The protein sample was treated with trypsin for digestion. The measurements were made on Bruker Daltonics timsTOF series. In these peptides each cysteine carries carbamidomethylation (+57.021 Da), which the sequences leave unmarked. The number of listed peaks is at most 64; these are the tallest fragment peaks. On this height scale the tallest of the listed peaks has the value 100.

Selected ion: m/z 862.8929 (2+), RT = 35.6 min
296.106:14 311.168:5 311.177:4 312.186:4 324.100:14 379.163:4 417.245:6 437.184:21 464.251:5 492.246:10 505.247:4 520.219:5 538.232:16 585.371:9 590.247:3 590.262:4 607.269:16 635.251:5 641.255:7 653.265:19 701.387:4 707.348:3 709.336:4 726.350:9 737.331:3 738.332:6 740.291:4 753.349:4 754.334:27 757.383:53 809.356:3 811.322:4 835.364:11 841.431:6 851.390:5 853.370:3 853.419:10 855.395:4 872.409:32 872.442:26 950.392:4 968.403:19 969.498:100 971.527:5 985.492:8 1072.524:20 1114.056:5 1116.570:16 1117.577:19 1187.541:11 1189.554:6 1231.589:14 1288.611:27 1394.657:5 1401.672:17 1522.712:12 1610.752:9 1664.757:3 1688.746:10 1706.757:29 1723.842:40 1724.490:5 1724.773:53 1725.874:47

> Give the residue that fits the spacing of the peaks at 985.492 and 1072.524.
A gap of 87.032 fits serine (S), residue mass 87.032.

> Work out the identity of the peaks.
mz,ion
296.106,a_2+
324.100,b_2+
417.245,y_3+
437.184,b_3+
520.219,b_4-H2O+
538.232,b_4+
635.251,b_5-H2O+
653.265,b_5+
740.291,b_6+
757.383,y_6+
835.364,b_7-H2O+
853.370,b_7+
872.409,y_7+
950.392,b_8-H2O+
968.403,b_8+
985.492,y_8+
1072.524,y_9+
1187.541,y_10+
1401.672,y_12+
1724.773,p+

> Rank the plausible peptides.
{"CYLTDSLDPNELER": "99%"}